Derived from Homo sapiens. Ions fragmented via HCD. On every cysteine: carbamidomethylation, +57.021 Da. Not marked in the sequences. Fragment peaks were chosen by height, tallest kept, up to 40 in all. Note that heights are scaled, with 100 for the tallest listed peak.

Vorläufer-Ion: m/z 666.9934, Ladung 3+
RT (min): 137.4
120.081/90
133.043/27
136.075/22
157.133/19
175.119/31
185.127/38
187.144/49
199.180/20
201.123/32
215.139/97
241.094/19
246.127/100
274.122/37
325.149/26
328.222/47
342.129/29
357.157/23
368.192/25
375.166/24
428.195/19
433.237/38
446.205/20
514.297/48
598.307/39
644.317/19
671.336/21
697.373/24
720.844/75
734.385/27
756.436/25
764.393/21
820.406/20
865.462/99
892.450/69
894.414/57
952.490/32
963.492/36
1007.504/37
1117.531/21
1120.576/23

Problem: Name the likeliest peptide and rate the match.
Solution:
1. CLTALPDEFSPAVSQAHR - very strong

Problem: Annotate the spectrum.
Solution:
a2: 246.13
y8: 865.46
LT internal: 215.14
imm F: 120.08
y13^2+: 720.84
LT-28 internal: 187.14
y5: 598.31
AL internal: 185.13
y8^2+: 433.24
b2: 274.12
y9: 952.49
y1: 175.12
PDE internal: 342.13
a1: 133.04
y6: 697.37
b3: 375.17
b3-18: 357.16
b4: 446.21
b4-18: 428.20
AL-28 internal: 157.13

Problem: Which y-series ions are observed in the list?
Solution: y1, y5, y6, y8, y9 and y13.